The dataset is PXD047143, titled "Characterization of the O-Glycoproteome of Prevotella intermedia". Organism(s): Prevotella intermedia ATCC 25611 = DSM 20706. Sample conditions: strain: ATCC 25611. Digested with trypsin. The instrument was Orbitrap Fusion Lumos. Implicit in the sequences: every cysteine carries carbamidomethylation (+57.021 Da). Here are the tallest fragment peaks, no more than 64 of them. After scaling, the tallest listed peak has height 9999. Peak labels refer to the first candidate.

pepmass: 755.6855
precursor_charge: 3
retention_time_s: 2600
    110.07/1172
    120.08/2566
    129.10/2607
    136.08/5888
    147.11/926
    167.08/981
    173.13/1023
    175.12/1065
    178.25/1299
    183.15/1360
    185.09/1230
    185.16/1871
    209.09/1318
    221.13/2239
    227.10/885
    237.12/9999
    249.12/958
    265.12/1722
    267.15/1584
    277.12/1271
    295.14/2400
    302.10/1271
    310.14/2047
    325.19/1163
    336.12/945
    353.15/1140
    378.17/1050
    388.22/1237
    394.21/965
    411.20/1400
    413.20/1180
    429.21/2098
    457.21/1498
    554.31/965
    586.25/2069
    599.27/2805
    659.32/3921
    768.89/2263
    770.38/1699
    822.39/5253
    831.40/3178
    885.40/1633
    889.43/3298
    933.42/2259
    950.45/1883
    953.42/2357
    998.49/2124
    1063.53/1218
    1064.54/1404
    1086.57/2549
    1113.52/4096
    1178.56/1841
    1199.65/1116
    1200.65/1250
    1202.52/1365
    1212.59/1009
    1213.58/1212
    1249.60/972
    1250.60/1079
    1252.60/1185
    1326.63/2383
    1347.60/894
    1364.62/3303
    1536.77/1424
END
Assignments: {"y1": 147.11, "y6": 659.32, "y7": 822.39, "y8": 950.45, "y9": 1063.53, "y10": 1178.56, "y11": 1249.60, "y12": 1364.62, "y15++": 831.40, "b2": 227.10, "b11": 1202.52, "y1-H2O": 129.10, "y8-NH3": 933.42, "y12-NH3": 1347.60, "b2-H2O": 209.09, "b3-H2O": 310.14, "b4-H2O": 457.21, "b5-H2O": 586.25, "N[+0.9840]AD internal": 302.10, "TFE internal": 378.17, "PSIN[+0.9840] internal": 413.20, "PSIN[+0.9840]AD internal": 599.27, "imm(H)": 110.07, "imm(F)": 120.08, "imm(Y)": 136.08, "y9 13C": 1064.54, "y11 13C": 1250.60}
Peptide: EPTFEPSIN[+0.9840]ADIQYGNFGHK - confident
Modified residues: deamidation on N9 | Formula: C102H145N25O34 | Monoisotopic mass: 2264.0386 Da | Share of listed intensity explained: 45% | Bond coverage: 10 of 19 | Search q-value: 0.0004 | Neutral mass: 2264.035 Da